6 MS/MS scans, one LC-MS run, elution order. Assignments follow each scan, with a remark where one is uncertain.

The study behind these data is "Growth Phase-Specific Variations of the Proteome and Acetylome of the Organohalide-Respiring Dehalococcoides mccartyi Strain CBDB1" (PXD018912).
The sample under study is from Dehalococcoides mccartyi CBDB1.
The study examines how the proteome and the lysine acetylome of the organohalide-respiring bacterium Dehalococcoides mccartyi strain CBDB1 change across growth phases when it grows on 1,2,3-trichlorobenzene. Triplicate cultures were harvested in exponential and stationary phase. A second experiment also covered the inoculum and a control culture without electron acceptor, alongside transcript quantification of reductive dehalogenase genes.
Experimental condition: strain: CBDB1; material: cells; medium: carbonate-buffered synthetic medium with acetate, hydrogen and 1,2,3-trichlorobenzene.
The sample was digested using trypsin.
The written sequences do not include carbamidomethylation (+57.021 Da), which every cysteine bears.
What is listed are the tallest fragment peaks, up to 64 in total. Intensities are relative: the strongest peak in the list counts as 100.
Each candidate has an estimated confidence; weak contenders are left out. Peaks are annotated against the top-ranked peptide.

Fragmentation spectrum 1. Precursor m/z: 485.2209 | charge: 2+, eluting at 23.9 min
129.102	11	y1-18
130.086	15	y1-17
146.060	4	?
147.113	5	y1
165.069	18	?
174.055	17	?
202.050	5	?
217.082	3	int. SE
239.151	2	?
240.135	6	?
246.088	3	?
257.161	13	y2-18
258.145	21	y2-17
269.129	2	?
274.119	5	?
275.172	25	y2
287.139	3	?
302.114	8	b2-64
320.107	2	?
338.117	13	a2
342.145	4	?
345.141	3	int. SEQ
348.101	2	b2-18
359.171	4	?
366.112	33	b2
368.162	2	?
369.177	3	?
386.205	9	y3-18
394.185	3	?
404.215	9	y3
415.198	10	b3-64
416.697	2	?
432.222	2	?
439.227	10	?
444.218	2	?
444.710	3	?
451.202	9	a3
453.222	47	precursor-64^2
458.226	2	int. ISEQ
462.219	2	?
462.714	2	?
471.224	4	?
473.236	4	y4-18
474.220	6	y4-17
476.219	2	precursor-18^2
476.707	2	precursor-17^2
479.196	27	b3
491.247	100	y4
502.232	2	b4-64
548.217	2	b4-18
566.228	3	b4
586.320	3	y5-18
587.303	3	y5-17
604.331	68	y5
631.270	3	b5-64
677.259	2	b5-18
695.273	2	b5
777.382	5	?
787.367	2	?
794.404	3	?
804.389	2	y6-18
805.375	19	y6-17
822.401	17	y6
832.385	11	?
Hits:
1. M[Oxidation]W[Dioxidation]ISEQK (confidence 90%)

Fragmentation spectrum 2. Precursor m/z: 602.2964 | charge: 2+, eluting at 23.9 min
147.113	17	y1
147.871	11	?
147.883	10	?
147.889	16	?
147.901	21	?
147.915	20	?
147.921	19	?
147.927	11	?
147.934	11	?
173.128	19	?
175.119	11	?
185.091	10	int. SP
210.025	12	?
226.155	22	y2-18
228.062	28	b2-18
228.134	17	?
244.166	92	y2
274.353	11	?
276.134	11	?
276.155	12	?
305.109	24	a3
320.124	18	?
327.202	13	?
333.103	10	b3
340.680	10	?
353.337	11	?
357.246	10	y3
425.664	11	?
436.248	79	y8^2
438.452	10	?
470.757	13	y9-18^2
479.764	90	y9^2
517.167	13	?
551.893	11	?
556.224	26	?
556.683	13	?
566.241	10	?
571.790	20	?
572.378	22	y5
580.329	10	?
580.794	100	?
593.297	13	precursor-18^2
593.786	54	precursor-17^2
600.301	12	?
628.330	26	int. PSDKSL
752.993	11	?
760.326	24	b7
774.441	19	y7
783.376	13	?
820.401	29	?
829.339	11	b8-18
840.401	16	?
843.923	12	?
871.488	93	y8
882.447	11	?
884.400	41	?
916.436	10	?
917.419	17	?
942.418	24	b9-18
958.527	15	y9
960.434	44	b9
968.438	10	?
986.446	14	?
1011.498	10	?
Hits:
1. [Carbamyl]-SDSPSDKSLPK (confidence 85%)

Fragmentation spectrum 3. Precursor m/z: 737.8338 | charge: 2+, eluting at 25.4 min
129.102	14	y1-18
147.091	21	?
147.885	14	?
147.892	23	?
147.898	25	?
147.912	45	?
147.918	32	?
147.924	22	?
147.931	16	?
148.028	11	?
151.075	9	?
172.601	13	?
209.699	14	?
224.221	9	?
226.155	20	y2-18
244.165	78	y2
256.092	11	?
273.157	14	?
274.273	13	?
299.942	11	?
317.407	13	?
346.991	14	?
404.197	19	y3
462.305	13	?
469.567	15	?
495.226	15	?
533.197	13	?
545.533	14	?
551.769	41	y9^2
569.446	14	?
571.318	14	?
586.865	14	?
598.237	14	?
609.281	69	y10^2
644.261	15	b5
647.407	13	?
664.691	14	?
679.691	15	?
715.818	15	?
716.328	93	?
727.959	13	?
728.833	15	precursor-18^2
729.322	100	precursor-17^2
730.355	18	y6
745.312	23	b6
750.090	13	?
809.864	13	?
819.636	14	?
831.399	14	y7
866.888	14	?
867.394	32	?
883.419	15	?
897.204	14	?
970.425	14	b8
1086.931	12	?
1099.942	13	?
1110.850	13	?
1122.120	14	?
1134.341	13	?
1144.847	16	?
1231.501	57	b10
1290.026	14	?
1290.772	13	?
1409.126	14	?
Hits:
1. [Carbamyl]-VDDRDTPQTCPK (confidence 85%)

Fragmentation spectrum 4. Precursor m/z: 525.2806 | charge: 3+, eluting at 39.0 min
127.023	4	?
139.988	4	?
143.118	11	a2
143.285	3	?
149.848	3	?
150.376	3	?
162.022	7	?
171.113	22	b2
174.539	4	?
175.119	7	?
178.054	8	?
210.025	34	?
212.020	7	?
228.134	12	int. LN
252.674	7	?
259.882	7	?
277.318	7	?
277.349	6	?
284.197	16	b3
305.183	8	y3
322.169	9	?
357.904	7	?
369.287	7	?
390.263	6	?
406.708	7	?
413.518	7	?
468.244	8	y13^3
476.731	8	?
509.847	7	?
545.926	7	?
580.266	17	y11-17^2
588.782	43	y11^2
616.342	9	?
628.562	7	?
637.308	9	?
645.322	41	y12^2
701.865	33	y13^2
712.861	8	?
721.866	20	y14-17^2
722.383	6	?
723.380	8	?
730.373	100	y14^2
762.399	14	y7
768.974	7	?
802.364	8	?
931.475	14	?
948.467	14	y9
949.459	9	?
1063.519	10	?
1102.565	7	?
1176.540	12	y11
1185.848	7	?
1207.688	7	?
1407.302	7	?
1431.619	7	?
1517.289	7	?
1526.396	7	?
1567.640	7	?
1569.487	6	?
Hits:
1. IGLLNNGEEEAKGTK selected as M+1 (confidence 99%)

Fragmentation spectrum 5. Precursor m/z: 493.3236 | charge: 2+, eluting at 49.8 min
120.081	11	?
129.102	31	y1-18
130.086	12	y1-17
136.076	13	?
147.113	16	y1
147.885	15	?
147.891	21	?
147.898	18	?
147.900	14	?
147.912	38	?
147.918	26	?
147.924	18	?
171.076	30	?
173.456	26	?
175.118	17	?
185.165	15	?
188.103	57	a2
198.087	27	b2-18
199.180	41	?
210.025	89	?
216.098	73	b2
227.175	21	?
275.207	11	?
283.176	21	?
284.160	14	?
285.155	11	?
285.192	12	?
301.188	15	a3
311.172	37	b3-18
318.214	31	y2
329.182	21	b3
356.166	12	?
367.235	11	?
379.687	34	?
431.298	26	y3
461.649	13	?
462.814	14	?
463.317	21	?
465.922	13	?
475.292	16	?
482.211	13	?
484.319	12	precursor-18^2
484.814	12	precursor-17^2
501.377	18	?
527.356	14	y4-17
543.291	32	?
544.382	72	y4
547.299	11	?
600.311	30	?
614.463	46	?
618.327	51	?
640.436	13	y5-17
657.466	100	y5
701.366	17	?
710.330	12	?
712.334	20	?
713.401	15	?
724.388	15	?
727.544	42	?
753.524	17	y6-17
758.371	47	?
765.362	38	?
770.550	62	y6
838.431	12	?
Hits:
1. NTIILIK[Carbamyl]K (confidence 90%)

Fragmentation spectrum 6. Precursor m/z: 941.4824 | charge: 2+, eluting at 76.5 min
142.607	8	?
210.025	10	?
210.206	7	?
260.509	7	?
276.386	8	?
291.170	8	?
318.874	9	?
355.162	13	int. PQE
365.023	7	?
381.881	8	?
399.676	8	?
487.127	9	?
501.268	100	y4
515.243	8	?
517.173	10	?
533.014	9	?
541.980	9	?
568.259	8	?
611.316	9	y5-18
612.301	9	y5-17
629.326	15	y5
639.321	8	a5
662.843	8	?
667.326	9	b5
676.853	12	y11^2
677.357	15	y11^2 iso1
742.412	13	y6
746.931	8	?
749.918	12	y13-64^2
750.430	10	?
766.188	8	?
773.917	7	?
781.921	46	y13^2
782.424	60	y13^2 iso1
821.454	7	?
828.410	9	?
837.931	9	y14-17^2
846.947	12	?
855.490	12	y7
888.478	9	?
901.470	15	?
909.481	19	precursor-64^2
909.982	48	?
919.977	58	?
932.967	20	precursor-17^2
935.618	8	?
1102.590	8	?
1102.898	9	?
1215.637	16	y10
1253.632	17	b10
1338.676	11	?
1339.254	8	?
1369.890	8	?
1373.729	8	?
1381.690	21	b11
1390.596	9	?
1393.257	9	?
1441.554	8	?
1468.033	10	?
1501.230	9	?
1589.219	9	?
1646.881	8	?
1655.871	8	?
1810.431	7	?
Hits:
1. [Carbamyl]-FEPLHNM[Oxidation]VLIQPQEK (confidence 65%)